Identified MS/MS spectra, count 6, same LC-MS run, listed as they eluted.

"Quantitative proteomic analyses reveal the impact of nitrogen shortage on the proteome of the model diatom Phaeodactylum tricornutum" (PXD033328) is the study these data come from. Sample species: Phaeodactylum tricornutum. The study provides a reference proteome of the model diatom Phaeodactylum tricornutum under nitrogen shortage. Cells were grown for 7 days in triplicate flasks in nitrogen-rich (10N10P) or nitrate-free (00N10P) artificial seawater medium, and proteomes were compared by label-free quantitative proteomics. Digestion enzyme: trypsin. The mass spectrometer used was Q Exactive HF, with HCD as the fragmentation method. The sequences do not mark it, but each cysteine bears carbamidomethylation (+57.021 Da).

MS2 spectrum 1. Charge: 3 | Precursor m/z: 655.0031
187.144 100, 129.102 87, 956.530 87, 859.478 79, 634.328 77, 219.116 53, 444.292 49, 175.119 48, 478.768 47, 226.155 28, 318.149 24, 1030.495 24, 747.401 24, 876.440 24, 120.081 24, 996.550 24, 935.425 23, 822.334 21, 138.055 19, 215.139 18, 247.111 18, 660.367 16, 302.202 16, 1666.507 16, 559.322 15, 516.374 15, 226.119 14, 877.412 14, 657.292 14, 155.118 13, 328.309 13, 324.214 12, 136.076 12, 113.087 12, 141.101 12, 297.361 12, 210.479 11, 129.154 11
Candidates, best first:
1. KDESTSSSLAPPKPTNFR isolated at M+1 (90%)
Peaks accounted for: 956.530 = y8; 859.478 = y7; 634.328 = y5; 175.119 = y1; 478.768 = y8++; 120.081 = imm F; 935.425 = b9; 822.334 = b8; 226.119 = b2-H2O

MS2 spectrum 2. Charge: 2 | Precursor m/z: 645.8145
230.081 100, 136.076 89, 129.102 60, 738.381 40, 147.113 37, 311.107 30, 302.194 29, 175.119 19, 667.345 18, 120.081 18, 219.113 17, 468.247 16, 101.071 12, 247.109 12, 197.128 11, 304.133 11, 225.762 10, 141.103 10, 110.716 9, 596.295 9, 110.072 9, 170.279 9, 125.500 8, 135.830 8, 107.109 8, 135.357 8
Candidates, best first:
1. YM[Oxidation]QLAAQSSFK isolated at M+1 (99%)
Peaks accounted for: 136.076 = imm Y; 129.102 = y1-H2O; 738.381 = y7; 147.113 = y1; 311.107 = b2; 667.345 = y6; 120.081 = imm F; 468.247 = y4; 101.071 = imm Q; 247.109 = b2-CH4SO

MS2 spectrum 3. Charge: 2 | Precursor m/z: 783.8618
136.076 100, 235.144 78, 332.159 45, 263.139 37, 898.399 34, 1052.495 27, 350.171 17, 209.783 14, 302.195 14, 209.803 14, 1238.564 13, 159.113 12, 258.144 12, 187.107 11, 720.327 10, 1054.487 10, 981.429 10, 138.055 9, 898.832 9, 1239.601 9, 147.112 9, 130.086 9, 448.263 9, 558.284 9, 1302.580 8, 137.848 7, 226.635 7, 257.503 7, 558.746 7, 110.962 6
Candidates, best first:
1. VYSVAM[Oxidation]YCQNSVK isolated at M+2 (85%)
Peaks accounted for: 136.076 = imm Y; 235.144 = a2; 332.159 = b3-H2O; 263.139 = b2; 350.171 = b3; 159.113 = internal SV-CO; 258.144 = internal SVA; 187.107 = internal SV; 147.112 = y1; 130.086 = y1-NH3; 558.284 = y5-NH3; 1302.580 = y11; 558.746 = y9++

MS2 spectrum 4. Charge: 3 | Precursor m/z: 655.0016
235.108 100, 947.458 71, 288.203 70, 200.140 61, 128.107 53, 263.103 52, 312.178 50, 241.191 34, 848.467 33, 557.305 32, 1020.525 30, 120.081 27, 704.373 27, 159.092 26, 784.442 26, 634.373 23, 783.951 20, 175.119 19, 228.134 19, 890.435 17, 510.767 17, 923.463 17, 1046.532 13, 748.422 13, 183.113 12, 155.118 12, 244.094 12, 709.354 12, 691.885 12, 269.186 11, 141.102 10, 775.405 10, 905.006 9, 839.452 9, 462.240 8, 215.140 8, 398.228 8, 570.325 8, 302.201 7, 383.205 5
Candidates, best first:
1. NIWTIADQPPTNALDHR isolated at M+1 (85%)
Peaks accounted for: 200.140 = a2; 312.178 = y2; 1020.525 = y9; 159.092 = imm W; 175.119 = y1; 228.134 = b2; 510.767 = y9++; 923.463 = y8; 462.240 = y8++

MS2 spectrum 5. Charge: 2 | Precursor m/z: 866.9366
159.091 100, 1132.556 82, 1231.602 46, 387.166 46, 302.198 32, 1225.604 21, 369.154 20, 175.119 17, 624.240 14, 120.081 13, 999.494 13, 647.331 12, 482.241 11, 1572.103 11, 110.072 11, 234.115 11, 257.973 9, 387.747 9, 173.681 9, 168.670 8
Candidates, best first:
1. EAWLVGGASNVGCAALR isolated at M+2 (90%)
Peaks accounted for: 159.091 = imm W; 1132.556 = y12; 387.166 = b3; 369.154 = b3-H2O; 175.119 = y1; 647.331 = y6; 482.241 = b4-H2O

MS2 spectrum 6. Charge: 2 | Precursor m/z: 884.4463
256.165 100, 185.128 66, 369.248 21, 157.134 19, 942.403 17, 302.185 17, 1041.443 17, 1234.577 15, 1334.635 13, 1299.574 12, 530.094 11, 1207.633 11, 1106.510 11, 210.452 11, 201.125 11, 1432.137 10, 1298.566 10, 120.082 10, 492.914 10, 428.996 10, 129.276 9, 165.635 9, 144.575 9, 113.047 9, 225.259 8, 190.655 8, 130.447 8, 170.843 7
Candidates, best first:
1. ALALVQEVEEFGGM[Oxidation]TR isolated at M+2 (85%)
Peaks accounted for: 256.165 = b3; 185.128 = b2; 369.248 = b4; 157.134 = a2; 942.403 = y8; 1299.574 = y11 M+1; 1106.510 = y10-CH4SO; 1298.566 = y11; 120.082 = imm F